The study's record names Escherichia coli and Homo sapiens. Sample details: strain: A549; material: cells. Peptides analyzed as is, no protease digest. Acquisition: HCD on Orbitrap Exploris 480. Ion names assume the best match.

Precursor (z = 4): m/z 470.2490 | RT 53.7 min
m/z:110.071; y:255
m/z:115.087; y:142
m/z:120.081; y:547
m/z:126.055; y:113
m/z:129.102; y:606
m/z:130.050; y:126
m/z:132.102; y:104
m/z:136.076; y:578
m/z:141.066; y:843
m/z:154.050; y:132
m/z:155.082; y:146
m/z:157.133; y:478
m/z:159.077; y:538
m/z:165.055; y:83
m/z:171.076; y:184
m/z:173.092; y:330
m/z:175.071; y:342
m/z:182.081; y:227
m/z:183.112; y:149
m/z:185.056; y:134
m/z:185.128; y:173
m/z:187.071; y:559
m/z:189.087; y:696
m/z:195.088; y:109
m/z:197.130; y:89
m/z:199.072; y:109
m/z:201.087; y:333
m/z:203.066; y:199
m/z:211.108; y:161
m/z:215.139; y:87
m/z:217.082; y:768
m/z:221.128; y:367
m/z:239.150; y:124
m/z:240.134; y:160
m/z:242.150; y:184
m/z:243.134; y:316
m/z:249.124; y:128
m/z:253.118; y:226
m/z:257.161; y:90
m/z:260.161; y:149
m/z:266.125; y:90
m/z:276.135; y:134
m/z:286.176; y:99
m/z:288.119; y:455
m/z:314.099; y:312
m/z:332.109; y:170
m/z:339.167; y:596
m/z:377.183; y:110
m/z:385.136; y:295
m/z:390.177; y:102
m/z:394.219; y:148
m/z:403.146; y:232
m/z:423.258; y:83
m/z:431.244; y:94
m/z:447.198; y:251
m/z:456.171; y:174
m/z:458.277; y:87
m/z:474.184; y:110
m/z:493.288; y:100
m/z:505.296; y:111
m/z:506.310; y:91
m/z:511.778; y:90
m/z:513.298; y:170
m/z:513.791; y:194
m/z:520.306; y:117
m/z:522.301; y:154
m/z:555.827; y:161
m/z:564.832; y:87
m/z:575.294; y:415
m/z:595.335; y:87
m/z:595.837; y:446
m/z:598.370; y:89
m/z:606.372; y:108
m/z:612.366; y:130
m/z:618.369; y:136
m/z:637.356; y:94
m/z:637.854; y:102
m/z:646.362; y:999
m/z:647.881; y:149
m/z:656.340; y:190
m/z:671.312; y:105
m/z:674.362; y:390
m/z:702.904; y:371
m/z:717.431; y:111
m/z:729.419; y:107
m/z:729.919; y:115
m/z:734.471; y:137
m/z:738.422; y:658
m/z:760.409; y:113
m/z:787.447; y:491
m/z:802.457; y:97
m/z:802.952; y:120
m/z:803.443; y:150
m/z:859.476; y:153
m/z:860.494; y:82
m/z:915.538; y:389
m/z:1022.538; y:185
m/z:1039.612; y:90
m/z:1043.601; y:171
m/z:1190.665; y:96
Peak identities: y11^2 (646.36); internal SE (217.08); internal SE-CO (189.09); y13^2 (738.42); imm. Y (136.08); b2 (187.07); imm. F (120.08); a2 (159.08); y7 (787.45); internal AI-CO (157.13); internal SEA (288.12); y10^2 (595.84); y5 (575.29); y6 (674.36); y8 (915.54); y12^2 (702.90); internal TF-CO (221.13); internal DS-CO (175.07); internal EA (201.09); internal EA-CO (173.09); internal DSE-H2O (314.10); b4-H2O (385.14); imm. H (110.07); y4 (447.20); b4 (403.15); y1 (182.08); y2 (253.12); internal DS (203.07); y9-NH3^2 (513.79); b5-H2O (456.17); internal AI (185.13); y9 (1043.60); internal DSE (332.11); y9^2 (522.30); internal KGHA (394.22); internal DS-H2O (185.06); internal FQ (276.14); internal TF (249.12); y13-H2O^2 M+1 (729.92); b5 (474.18); internal TFQ (377.18); internal SE-H2O (199.07); internal GH (195.09); y13-H2O^2 (729.42); y3 (390.18); y11-NH3^2 (637.85); internal AIT (286.18); y10 (1190.67); y11-H2O^2 (637.36); y11^3 (431.24); internal GHA (266.13); internal QK (257.16); internal IT-H2O (197.13); y8^2 (458.28); internal IT (215.14)
Suggested sequence: ADSEAITFQKLVKGHAY (almost certain)
Modifications: none; Precursor error: -0.8 ppm; Matched intensity: 67%; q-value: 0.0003; Protein's organism: Homo sapiens; Measured neutral mass: 1876.967 Da; Residues the ladder does not order: A1-D2, S3-E4